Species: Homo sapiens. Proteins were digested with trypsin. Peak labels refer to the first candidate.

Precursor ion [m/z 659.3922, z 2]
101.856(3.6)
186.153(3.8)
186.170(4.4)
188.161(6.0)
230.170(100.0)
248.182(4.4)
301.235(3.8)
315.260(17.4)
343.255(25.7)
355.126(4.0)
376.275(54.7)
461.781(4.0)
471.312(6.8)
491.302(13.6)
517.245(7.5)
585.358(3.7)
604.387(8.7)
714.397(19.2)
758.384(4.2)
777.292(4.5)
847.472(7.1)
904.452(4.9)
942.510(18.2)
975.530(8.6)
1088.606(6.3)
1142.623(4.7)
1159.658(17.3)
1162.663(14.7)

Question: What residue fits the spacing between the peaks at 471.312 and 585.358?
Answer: Between the peaks lies a gap of 114.046, matching asparagine (N), for which the residue mass is 114.043.

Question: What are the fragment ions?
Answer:
376.275 → y1 +K(tmt)
491.302 → y2 +D
604.387 → y3 +L
847.472 → y5 +NE
975.530 → y6 +Q
343.255 → b1 +(tmt)-L
471.312 → b2 +Q
585.358 → b3 +N
714.397 → b4 +E
942.510 → b6 +LD
315.260 → a1
230.170 → whole tag

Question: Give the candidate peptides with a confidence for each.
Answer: (tmt)-LQNELDK(tmt)
Estimated probability: 98%

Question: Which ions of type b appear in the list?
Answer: b1, b2, b3, b4 and b6.

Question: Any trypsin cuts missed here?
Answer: Zero.

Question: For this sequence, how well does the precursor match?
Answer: By calculation the m/z is 659.3926, which means an error of -0.5 ppm.

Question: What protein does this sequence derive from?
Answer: Isoform Beta of cGMP-dependent protein kinase 1 (PRKG1, Q13976-2), residues 42 to 48.